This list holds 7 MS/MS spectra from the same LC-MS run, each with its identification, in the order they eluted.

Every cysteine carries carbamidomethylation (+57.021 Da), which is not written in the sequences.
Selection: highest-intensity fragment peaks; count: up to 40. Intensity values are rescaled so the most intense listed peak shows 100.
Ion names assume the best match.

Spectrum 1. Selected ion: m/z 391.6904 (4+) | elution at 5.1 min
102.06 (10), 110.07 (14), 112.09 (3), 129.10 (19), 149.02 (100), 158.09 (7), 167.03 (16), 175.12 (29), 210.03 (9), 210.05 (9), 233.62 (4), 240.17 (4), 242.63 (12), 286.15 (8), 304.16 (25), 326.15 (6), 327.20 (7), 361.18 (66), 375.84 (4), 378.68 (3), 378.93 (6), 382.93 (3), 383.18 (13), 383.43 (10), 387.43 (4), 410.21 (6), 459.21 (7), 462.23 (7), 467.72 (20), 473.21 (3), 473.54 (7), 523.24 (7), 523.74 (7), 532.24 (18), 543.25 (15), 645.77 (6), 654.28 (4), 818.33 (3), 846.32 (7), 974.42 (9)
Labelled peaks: 175.12 y(1) +R; 304.16 y(2) +E; 361.18 y(3) +G; 462.23 y(4) +T; 410.21 y(7)²⁺ +RSN; 467.72 y(8)²⁺ +D; 532.24 y(9)²⁺ +E; 654.28 y(11)²⁺ +ED; 129.10 b(2)²⁺ +KK; 158.09 y(1)-NH3; 286.15 y(2)-H2O; 459.21 y(8)-NH3²⁺; 523.24 y(9)-H2O²⁺; 645.77 y(11)-NH3²⁺; 240.17 b(2)-NH3; 242.63 b(4)-NH3²⁺; 543.25 b(9)-NH3²⁺; 387.43 parent-NH3⁴⁺; 473.21 int(DRSN); 102.06 Imm-E; 112.09 Imm-R-NH3; 523.74 y(9)-H2O²⁺ 13C
Sequences that fit:
#1 KKEDEDRSNTGER	almost certain
Formula: C60H102N22O27
Backbone bonds with an ion: 8 of 12
Observed mass: 1562.732 Da

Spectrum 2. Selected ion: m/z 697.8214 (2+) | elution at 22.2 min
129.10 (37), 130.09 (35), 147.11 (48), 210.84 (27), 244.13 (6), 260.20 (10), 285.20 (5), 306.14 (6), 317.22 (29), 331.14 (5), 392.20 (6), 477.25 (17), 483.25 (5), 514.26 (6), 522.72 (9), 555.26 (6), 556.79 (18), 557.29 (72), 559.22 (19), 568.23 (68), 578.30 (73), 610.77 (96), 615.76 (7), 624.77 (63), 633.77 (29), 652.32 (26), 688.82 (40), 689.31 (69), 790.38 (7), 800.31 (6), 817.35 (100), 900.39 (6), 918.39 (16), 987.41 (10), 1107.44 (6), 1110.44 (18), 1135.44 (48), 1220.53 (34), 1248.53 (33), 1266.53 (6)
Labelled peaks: 147.11 y(1) +K; 260.20 y(2) +I; 317.22 y(3) +G; 477.25 y(4) +C; 578.30 y(5) +T; 790.38 y(7) +PD; 1110.44 y(9) +CC; 633.77 y(10)²⁺ +R; 285.20 b(2) +KR; 817.35 b(6); 918.39 b(7) +T; 1135.44 b(9) +CG; 568.23 b(9)²⁺; 1248.53 b(10) +I; 624.77 b(10)²⁺; 129.10 y(1)-H2O; 130.09 y(1)-NH3; 800.31 b(6)-NH3; 900.39 b(7)-H2O; 559.22 b(9)-H2O²⁺; 615.76 b(10)-H2O²⁺; 688.82 parent-H2O²⁺; 689.31 parent-NH3²⁺
Sequences that fit:
#1 KRCCPDTCGIK	almost certain
Formula: C54H95N19O18S3
Backbone bonds with an ion: 8 of 10
Observed mass: 1393.628 Da

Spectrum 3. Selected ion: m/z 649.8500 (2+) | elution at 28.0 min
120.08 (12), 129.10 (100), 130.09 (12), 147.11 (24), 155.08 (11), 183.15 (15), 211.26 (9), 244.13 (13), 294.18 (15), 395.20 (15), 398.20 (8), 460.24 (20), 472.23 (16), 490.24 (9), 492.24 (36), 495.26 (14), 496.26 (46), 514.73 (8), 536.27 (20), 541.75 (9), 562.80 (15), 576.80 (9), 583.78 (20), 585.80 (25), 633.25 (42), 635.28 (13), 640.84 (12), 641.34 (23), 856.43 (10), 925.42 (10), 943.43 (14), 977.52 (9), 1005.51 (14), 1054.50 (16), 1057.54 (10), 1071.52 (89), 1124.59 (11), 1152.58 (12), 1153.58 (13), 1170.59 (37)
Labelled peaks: 147.11 y(1) +K; 294.18 y(2) +F; 856.43 y(6); 1071.52 y(8) +SQ; 536.27 y(8)²⁺; 1170.59 y(9) +V; 585.80 y(9)²⁺; 1005.51 b(8); 1152.58 b(9) +F; 576.80 b(9)²⁺; 129.10 y(1)-H2O; 130.09 y(1)-NH3; 1054.50 y(8)-NH3; 977.52 a(8); 1124.59 a(9); 640.84 parent-H2O²⁺; 641.34 parent-NH3²⁺; 120.08 Imm-F; 1153.58 b(9) 13C
Sequences that fit:
#1 KVSQNREYFK	almost certain
Formula: C58H91N17O17
Backbone bonds with an ion: 5 of 9
Observed mass: 1297.685 Da

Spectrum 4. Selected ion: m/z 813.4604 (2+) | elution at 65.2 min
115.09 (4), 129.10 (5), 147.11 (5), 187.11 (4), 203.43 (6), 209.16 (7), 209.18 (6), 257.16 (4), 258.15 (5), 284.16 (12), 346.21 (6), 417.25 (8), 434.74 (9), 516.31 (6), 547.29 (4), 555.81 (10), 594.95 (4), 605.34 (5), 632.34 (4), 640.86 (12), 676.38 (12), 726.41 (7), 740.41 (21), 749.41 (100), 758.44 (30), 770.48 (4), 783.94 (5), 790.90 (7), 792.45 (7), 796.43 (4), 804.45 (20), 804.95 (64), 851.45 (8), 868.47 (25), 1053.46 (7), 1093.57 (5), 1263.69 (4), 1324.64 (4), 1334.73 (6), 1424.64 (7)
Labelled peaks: 147.11 y(1) +K; 346.21 y(3) +AQ; 417.25 y(4) +A; 516.31 y(5) +V; 758.44 y(7) +LE; 868.47 b(8); 434.74 b(8)²⁺; 555.81 b(10)²⁺ +LE; 605.34 b(11)²⁺ +V; 640.86 b(12)²⁺ +A; 676.38 b(13)²⁺ +A; 740.41 b(14)²⁺ +Q; 129.10 y(1)-H2O; 257.16 y(2)-H2O; 258.15 y(2)-NH3; 726.41 y(14)-H2O²⁺; 851.45 b(8)-NH3; 1093.57 b(10)-NH3; 547.29 b(10)-NH3²⁺; 1263.69 b(12)-NH3; 632.34 b(12)-NH3²⁺; 804.45 parent-H2O²⁺; 804.95 parent-NH3²⁺
Sequences that fit:
#1 RRAGLQADLEVAAQK	highly likely
Formula: C68H120N24O22
Backbone bonds with an ion: 6 of 14
Observed mass: 1624.906 Da

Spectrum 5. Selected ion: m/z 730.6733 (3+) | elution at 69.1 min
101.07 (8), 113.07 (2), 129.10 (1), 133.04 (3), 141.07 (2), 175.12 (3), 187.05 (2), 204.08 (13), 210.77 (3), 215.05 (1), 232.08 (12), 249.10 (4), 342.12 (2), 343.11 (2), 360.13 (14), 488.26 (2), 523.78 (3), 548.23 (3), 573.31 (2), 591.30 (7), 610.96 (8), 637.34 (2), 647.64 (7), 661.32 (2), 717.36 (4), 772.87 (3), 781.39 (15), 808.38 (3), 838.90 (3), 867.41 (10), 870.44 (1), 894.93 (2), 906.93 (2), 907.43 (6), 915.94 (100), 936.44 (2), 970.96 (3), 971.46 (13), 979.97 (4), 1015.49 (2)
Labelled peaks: 175.12 y(1) +R; 488.26 y(9)²⁺; 523.78 y(10)²⁺ +A; 573.31 y(11)²⁺ +V; 637.34 y(12)²⁺ +Q; 717.36 y(13)²⁺ +C; 781.39 y(14)²⁺ +Q; 838.90 y(15)²⁺ +D; 867.41 y(16)²⁺ +G; 915.94 y(17)²⁺ +P; 610.96 y(17)³⁺; 979.97 y(18)²⁺ +Q; 1015.49 y(19)²⁺ +A; 232.08 b(2) +CA; 360.13 b(3) +Q; 772.87 y(14)-NH3²⁺; 906.93 y(17)-H2O²⁺; 907.43 y(17)-NH3²⁺; 970.96 y(18)-H2O²⁺; 971.46 y(18)-NH3²⁺; 342.12 b(3)-H2O; 343.11 b(3)-NH3; 133.04 a(1); 204.08 a(2); 101.07 Imm-Q
Sequences that fit:
#1 CAQPGDQCQVAGWGTTAARR	almost certain
Formula: C88H140N32O30S2
Backbone bonds with an ion: 12 of 19
Observed mass: 2188.998 Da

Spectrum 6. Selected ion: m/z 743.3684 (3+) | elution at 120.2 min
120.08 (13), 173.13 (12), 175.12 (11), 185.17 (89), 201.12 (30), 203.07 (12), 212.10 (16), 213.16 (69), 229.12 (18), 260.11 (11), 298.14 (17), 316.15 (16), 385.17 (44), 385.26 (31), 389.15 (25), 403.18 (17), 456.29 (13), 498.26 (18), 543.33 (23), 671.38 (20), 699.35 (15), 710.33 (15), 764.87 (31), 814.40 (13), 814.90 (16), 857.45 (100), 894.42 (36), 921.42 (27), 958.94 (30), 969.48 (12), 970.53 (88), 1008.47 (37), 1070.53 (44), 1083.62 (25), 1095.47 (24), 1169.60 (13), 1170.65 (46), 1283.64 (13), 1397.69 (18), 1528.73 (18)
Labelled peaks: 969.48 y(7); 1070.53 y(8) +T; 1169.60 y(9) +V; 1283.64 y(10) +N; 1397.69 y(11) +N; 699.35 y(11)²⁺; 1528.73 y(12) +M; 764.87 y(12)²⁺; 814.40 y(13)²⁺ +V; 894.42 y(14)²⁺ +C; 958.94 y(15)²⁺ +E; 1008.47 y(16)²⁺ +V; 213.16 b(2) +LV; 185.17 a(2); 389.15 int(VEC); 814.90 y(13)²⁺ 13C
Sequences that fit:
#1 LVVECVMNNVTCTRIYEK	almost certain
Formula: C94H158N26O30S3
Backbone bonds with an ion: 10 of 17
Observed mass: 2227.083 Da

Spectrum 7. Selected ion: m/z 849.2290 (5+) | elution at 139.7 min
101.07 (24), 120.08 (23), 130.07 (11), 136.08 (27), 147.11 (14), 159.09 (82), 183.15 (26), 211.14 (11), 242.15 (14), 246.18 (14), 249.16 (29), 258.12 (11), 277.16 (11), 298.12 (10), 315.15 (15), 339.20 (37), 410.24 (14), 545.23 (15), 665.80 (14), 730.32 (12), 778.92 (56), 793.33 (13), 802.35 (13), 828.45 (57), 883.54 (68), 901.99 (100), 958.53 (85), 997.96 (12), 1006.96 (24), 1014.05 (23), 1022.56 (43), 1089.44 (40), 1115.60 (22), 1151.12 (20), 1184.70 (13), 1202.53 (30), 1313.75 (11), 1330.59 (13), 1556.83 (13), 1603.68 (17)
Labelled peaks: 147.11 y(1) +K; 246.18 y(2) +V; 883.54 y(8); 1184.70 y(11) +STI; 1313.75 y(12) +E; 1556.83 y(14) +NE; 778.92 y(14)²⁺; 828.45 y(15)²⁺ +V; 901.99 y(16)²⁺ +F; 958.53 y(17)²⁺ +L; 1022.56 y(18)²⁺ +Q; 1115.60 y(19)²⁺ +W; 1151.12 y(20)²⁺ +A; 277.16 b(2) +YL; 1089.44 b(10); 545.23 b(10)²⁺; 1202.53 b(11) +L; 1330.59 b(12) +Q; 665.80 b(12)²⁺; 730.32 b(13)²⁺ +E; 1603.68 b(15) +GS; 802.35 b(15)²⁺; 1006.96 b(19)²⁺; 1014.05 y(18)-NH3²⁺; 793.33 b(15)-H2O²⁺; 997.96 b(19)-H2O²⁺; 249.16 a(2); 183.15 int(PI-CO); 211.14 int(PI); 242.15 int(QL); 258.12 int(AW); 315.15 int(WQ); 339.20 int(PIQ); 410.24 int(PIQA); 101.07 Imm-Q; 120.08 Imm-F; 136.08 Imm-Y; 159.09 Imm-W
Sequences that fit:
#1 YLCGAHSDGQLQEGSPIQAWQLFVNEESTIPRSPTVVK	highly likely
Formula: C187H289N51O60S
Backbone bonds with an ion: 18 of 37
Observed mass: 4241.109 Da

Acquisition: Sample species: Homo sapiens. Experimental condition: material: stimulated saliva; extract: LysC and trypsin digest; method: nano-LC C18 reversed phase, Q Exactive HF, top12 DDA HCD. Proteolysis: trypsin. Dissociation method: HCD.